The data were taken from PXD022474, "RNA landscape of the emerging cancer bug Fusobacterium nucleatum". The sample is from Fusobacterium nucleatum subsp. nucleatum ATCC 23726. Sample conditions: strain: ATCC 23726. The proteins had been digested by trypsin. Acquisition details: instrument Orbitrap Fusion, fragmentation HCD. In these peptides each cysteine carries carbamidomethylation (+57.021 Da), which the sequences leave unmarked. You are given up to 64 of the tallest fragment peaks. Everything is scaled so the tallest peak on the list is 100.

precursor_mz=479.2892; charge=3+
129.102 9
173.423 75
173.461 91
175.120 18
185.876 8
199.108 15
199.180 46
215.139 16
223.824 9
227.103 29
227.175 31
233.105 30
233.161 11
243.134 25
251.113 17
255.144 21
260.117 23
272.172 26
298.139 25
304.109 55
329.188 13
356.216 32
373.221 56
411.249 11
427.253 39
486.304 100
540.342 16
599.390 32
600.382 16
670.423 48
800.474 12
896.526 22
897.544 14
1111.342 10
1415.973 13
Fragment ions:
175.120 y1
272.172 y2
373.221 y3
486.304 y4
599.390 y5
670.423 y6
896.526 y8
227.175 b2
356.216 b3
540.342 b5
255.144 y2-NH3
199.180 a2
199.108 internal-TP
215.139 internal-IT
227.103 internal-PE
243.134 internal-IE
298.139 internal-APE
427.253 internal-IELA
First choice: IIELAPEALITPR
Probability correct: 99%
Not ruled out: nothing close
PTMs: none; Formula: C66H114N16O19; Precursor error: +0.8 ppm; Bond coverage: 9 of 12; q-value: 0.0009; Protein match: Periplasmic binding protein (HMPREF0397_0129, D5RA94); Organism: Fusobacterium nucleatum; Measured neutral mass: 1434.846 Da; Residues whose order the peaks leave open: L4-A5, P6-E7